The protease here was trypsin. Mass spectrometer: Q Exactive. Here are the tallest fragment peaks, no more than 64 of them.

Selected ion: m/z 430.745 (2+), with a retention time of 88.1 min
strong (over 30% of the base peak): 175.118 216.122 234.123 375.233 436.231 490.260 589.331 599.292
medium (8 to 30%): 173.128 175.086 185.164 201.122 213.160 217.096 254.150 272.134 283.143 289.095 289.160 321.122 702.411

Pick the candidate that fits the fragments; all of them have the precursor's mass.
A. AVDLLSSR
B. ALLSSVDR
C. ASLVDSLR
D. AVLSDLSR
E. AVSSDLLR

Best fit: C
Tally of matched b and y ions: 1 for A, 1 for B, 5 for C, 3 for D and 1 for E.

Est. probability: 99%
Assignments: [(490.260, "y4"), (589.331, "y5"), (375.233, "y3"), (175.118, "y1"), (185.164, "int(LV-CO)"), (702.411, "y6"), (173.128, "int(SL-CO)"), (254.150, "b3-H2O"), (201.122, "int(SL)"), (213.160, "int(LV)")]